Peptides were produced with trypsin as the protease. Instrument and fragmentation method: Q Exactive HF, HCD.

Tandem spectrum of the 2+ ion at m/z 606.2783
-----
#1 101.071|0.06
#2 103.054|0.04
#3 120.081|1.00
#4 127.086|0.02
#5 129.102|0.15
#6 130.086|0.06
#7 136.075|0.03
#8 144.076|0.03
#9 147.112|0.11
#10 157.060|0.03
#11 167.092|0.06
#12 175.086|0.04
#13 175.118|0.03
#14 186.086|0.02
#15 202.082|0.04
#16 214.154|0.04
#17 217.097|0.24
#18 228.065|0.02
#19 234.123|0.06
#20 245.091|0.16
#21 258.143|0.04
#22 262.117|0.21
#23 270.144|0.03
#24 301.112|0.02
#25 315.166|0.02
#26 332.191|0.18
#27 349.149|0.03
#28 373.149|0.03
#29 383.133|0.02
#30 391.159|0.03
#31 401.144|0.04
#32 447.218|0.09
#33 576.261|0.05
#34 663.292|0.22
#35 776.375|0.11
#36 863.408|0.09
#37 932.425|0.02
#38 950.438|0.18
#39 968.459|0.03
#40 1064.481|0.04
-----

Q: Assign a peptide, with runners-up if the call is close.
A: FNSSLSEDGQK [0.99]

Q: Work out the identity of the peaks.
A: {"Imm-F": 120.081, "y6": 663.292, "b2": 262.117, "y3": 332.191, "y9": 950.438, "b2-17": 245.091, "y1-18": 129.102, "y7": 776.375, "y1": 147.112, "y4": 447.218, "y8": 863.408, "y1-17": 130.086, "a2": 234.123, "Imm-Q": 101.071, "y5": 576.261, "internal NS": 202.082, "y10": 1064.481, "y2-17": 258.143, "b3": 349.149, "internal DGQ": 301.112, "internal GQ": 186.086, "y9-18": 932.425, "y3-17": 315.166}

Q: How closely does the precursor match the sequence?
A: Using the theoretical m/z of 606.2806, one obtains an error of -3.8 ppm.